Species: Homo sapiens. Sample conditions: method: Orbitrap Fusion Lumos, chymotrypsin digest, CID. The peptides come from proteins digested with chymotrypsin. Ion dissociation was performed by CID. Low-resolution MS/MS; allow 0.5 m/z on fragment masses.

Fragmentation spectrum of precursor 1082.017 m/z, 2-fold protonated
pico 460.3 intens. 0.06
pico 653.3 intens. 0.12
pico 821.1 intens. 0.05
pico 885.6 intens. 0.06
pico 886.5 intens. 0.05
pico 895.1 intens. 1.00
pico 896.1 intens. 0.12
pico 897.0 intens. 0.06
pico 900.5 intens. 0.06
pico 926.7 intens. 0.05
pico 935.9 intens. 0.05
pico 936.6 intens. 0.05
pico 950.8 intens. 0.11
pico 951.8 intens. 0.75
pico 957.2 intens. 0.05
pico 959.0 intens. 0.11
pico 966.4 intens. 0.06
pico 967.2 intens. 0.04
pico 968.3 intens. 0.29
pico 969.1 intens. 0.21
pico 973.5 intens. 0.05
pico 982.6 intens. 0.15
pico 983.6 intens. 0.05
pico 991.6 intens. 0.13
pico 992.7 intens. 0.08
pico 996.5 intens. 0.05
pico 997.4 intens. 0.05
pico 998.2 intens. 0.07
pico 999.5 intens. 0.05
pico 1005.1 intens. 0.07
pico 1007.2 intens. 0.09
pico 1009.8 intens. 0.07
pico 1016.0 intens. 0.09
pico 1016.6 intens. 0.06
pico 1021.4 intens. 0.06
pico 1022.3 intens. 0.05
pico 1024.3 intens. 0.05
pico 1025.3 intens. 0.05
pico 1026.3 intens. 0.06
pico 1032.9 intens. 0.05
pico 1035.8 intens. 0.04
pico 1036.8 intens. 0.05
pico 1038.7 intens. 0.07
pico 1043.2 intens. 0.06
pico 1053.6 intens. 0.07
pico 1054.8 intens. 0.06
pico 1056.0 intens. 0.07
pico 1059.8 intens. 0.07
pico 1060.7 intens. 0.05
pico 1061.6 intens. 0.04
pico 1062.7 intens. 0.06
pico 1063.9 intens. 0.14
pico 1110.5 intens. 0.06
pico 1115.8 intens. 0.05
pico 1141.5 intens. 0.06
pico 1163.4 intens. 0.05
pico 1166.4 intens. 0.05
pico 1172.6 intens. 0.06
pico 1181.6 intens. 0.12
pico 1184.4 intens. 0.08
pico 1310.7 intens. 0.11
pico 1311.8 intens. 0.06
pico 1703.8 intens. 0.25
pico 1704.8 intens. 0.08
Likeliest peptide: SGSEVPPDPMLAPAAGEGPGVDL
Chance of being right: 60%
Lower-ranked matches: none close
Ions assigned: 460.3 = b5; 885.6 = y10; 982.6 = y11; 983.6 = y11 13C; 1053.6 = y12; 1110.5 = b11; 1181.6 = b12; 1703.8 = y18; 1704.8 = y18 13C